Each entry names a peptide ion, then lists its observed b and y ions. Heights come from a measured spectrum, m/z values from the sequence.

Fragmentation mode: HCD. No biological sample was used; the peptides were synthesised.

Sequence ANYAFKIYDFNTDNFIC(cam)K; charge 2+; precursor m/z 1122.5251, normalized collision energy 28
147.113[12%] [y1], 186.087[14%] [b2], 307.143[60%] [y2], 349.151[47%] [b3], 420.188[38%] [b4], 567.256[26%] [b5], 681.339[22%] [y5], 695.351[18%] [b6], 808.435[78%] [b7], 839.381[30%] [b14^2],
912.915[46%] [b15^2], 948.453[12%] [y15^2], 971.499[20%] [b8], 1011.456[25%] [y8], 1049.472[11%] [b17^2], 1086.526[35%] [b9], 1158.525[46%] [y9], 1273.552[40%] [y10], 1436.615[100%] [y11], 1549.699[60%] [y12],
1677.794[30%] [y13], 1824.823[24%] [b15]

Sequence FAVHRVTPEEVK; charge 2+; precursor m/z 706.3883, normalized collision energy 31
147.113[41%] [y1], 219.113[17%] [b2], 246.181[55%] [y2], 318.181[2%] [b3], 375.224[11%] [y3], 406.232[5%] [b7^2], 454.759[2%] [b8^2], 504.266[3%] [y4], 519.280[15%] [b9^2], 547.801[11%] [y9^2],
583.801[100%] [b10^2], 597.336[13%] [y10^2], 601.319[34%] [y5], 611.341[10%] [b5], 632.854[7%] [y11^2], 633.336[31%] [b11^2], 702.367[6%] [y6], 710.410[6%] [b6], 801.435[4%] [y7], 811.457[44%] [b7],
957.536[7%] [y8], 1037.553[23%] [b9], 1094.595[11%] [y9], 1166.595[78%] [b10], 1193.664[4%] [y10], 1265.664[21%] [b11]

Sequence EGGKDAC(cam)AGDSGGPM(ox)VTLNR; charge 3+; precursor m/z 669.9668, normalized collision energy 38
175.119[26%] [y1], 187.071[3%] [b2], 244.093[8%] [b3], 289.162[15%] [y2], 372.188[4%] [b4], 375.202[2%] [y6^2], 402.246[30%] [y3], 423.674[3%] [b9^2], 423.729[58%] [y7^2], 452.239[6%] [y8^2],
503.294[100%] [y4], 558.252[8%] [b6], 602.362[89%] [y5], 718.282[10%] [b7], 749.397[29%] [y6], 753.303[2%] [b16^2], 789.320[6%] [b8], 846.450[19%] [y7], 903.472[7%] [y8], 960.493[12%] [y9],
961.368[2%] [b10], 1047.525[9%] [y10]

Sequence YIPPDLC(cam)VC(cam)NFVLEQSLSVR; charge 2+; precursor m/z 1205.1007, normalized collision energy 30
175.119[3%] [y1], 277.155[3%] [b2], 361.219[3%] [y3], 561.336[3%] [y5], 689.394[5%] [y6], 818.437[5%] [y7], 931.521[6%] [y8], 1018.501[3%] [y17^2], 1030.589[5%] [y9], 1067.027[100%] [y18^2],
1177.658[3%] [y10], 1291.700[3%] [y11], 1451.731[5%] [y12], 1550.800[2%] [y13]

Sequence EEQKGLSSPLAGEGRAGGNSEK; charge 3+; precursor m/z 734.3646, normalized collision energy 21
387.151[11%] [b3], 438.220[11%] [y9^2], 515.246[11%] [b4], 671.839[6%] [y14^2], 685.352[17%] [b6], 715.355[22%] [y15^2], 758.871[33%] [y16^2], 815.413[11%] [y17^2], 843.924[100%] [y18^2], 907.971[22%] [y19^2],
1027.990[11%] [b21^2]